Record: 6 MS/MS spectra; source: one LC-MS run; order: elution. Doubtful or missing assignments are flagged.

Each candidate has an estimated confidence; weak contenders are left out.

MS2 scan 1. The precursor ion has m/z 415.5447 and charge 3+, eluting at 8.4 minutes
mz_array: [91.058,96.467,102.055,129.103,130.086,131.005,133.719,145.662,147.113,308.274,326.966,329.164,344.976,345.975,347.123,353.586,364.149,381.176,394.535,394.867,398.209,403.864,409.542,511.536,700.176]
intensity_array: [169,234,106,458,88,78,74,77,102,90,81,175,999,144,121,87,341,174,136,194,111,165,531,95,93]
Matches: not identified

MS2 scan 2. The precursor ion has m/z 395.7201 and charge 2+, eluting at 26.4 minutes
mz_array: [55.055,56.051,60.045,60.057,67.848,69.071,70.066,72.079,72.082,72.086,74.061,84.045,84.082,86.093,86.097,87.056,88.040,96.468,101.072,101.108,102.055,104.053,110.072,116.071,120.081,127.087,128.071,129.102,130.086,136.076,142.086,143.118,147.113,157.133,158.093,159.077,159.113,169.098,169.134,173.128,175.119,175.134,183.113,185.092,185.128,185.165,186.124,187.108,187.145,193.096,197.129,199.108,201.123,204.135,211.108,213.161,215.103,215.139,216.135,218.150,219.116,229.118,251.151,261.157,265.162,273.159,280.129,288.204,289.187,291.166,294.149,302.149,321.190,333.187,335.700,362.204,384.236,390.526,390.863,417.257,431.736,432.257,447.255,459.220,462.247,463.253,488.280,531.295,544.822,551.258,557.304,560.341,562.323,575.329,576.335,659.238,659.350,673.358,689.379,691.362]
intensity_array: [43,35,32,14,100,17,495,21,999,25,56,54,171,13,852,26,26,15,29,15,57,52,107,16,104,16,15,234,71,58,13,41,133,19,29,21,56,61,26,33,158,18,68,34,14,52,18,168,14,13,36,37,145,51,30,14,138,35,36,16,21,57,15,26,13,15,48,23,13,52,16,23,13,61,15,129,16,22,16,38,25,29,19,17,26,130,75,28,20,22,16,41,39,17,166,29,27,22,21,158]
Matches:
  VDITASGK | confident, 99%
Matched peaks:
72.082: imm(V)
86.097: imm(L/I)
129.102: y1-H2O
84.082: imm(K-NH3)
187.108: a2
576.335: y6
691.362: y7
201.123: internal DI-CO
215.103: b2
147.113: y1
463.253: y5
362.204: y4
130.086: y1-NH3
229.118: internal DI
74.061: imm(T)
291.166: y3
204.135: y2
197.129: internal IT-H2O
215.139: internal IT
60.045: imm(S)
88.040: imm(D)
673.358: y7-H2O
159.077: internal AS
186.124: y2-H2O
101.108: imm(K)
273.159: y3-H2O
187.145: internal IT-CO

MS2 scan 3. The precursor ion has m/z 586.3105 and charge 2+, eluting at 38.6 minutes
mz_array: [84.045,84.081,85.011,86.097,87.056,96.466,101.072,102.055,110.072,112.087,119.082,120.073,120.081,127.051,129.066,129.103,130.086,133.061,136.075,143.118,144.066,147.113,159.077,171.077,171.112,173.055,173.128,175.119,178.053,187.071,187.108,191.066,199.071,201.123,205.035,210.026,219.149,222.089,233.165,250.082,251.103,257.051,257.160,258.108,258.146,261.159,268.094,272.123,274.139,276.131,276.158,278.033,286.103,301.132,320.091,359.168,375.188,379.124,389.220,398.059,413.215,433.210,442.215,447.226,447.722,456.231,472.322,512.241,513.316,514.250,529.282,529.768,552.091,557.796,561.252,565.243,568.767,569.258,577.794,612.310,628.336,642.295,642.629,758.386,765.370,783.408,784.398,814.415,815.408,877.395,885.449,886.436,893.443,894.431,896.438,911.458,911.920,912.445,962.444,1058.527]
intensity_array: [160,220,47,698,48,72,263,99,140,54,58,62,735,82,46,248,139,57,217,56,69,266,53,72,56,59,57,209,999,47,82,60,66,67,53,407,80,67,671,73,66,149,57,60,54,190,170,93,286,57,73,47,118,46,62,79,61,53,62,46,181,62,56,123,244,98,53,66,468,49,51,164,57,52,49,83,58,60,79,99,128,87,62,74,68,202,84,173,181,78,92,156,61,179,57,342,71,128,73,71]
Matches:
  LFQEQIHEK | probable, 85%
Matched peaks:
120.081: imm(F)
86.097: imm(L/I)
233.165: a2
911.458: y7
147.113: y1
101.072: imm(Q)
129.103: y1-H2O
447.722: y7-NH3++
84.081: imm(K-NH3)
783.408: y6
261.159: b2
413.215: y3
894.431: y7-NH3
529.768: y8++
84.045: imm(E-H2O)
110.072: imm(H)
130.086: y1-NH3
447.226: y7-H2O++
102.055: imm(E)
456.231: y7++
577.794: precursor-NH3++
276.158: y2
1058.527: y8
389.220: b3
893.443: y7-H2O
258.146: y2-H2O

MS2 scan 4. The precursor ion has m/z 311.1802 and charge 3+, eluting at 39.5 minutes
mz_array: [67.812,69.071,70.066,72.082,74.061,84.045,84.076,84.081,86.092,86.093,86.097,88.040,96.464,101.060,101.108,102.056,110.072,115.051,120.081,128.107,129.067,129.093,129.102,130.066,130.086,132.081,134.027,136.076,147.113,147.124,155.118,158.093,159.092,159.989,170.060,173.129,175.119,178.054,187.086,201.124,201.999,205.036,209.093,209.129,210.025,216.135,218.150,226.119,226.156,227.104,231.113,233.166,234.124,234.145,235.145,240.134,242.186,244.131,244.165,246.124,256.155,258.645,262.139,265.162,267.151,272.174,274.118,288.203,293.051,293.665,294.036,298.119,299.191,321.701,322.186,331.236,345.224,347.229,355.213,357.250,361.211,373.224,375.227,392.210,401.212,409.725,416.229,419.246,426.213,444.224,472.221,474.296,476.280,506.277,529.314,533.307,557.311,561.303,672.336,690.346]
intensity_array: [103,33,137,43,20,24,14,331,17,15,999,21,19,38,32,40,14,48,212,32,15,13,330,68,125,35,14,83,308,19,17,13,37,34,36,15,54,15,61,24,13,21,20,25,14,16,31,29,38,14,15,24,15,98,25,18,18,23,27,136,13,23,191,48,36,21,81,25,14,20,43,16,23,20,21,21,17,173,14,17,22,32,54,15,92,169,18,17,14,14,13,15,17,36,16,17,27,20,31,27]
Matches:
  IKEWIDK | probable, 85%
  LKEWIDK | unlikely, 10%
Matched peaks (top candidate):
86.097: imm(L/I)
84.081: imm(K-NH3)
129.102: y1-H2O
147.113: y1
262.139: y2
409.725: y6++
130.086: y1-NH3
401.212: y6-NH3++
375.227: y3
102.056: imm(E)
159.092: imm(W)
101.108: imm(K)
672.336: y5-H2O
557.311: b4
690.346: y5
84.045: imm(E-H2O)
244.131: y2-H2O
88.040: imm(D)
74.061: y1++
561.303: y4
242.186: b2
529.314: a4
444.224: internal KEW
426.213: internal KEW-H2O

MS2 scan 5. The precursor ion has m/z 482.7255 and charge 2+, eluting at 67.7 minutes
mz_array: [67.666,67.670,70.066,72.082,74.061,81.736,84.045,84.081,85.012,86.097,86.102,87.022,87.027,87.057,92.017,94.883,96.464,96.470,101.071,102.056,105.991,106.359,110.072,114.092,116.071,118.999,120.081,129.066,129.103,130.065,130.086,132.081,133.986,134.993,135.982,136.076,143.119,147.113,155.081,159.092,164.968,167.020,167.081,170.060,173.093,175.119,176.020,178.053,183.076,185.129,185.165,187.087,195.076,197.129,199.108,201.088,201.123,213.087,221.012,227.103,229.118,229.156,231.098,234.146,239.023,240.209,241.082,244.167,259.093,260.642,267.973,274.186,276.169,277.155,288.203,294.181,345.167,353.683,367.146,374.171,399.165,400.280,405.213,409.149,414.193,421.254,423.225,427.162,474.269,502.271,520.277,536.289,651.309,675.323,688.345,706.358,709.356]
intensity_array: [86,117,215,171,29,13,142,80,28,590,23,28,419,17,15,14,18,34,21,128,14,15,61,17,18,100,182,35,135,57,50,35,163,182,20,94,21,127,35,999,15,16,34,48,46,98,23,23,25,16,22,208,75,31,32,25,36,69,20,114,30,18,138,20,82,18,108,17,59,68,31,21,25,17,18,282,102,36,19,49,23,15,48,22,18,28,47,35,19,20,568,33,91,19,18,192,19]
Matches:
  EEWPEFK | probable, 90%
Matched peaks:
159.092: imm(W)
520.277: y4
294.181: y2
70.066: imm(P)
706.358: y5
120.081: imm(F)
84.045: imm(E-H2O)
231.098: a2
129.103: y1-H2O
102.056: a1
147.113: y1
227.103: internal PE
241.082: b2-H2O
345.167: y5-NH3++
84.081: imm(K-NH3)
260.642: y4++
259.093: b2
130.086: y1-NH3
374.171: internal PEF
405.213: y3-H2O
423.225: y3
353.683: y5++
427.162: b3-H2O
199.108: internal PE-CO
276.169: y2-H2O
502.271: y4-H2O
688.345: y5-H2O
277.155: y2-NH3

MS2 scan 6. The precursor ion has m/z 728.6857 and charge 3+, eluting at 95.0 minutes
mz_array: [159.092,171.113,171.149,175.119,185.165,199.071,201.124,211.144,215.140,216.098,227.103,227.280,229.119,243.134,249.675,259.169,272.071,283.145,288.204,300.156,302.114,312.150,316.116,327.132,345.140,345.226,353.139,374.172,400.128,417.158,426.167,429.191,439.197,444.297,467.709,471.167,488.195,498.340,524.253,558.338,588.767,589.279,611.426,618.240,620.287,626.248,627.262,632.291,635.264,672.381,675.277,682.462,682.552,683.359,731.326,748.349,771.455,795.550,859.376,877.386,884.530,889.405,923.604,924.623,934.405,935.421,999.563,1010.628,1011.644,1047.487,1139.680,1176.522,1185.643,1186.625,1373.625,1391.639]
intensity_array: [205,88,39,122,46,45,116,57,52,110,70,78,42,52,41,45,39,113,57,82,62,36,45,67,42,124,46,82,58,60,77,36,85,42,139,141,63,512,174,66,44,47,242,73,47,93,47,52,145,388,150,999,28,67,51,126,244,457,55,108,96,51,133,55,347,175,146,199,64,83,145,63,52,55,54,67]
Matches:
  FYDAEPEFWDLVNNVGLR | confident, 99%
Matched peaks:
672.381: y6
771.455: y7
159.092: imm(W)
675.277: internal PEFWD
999.563: y9
345.226: y3
175.119: y1
283.145: a2
884.530: y8
626.248: b5
374.172: internal PEF
426.167: b3
558.338: y5
288.204: y2
1185.643: y10
316.116: internal DAE
444.297: y4

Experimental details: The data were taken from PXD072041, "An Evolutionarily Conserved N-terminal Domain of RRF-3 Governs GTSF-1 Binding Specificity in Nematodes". Species in the dataset: Caenorhabditis briggsae and Pristionchus pacificus. Gravid adult lysate immunoprecipitation; short SDS-PAGE run, in-gel trypsin digestion, StageTip desalting; nano-LC C18 94 min gradient on Q Exactive Plus, top 10 data-dependent acquisition, label-free quantification with MaxQuant. Sample conditions: material: whole animals (gravid adults); genotype: wild type; treatment: IgG control (rabbit IgG); time: adult; extract: immunoprecipitation. Digestion protease: trypsin. Instrument: Q Exactive Plus; fragmentation: HCD.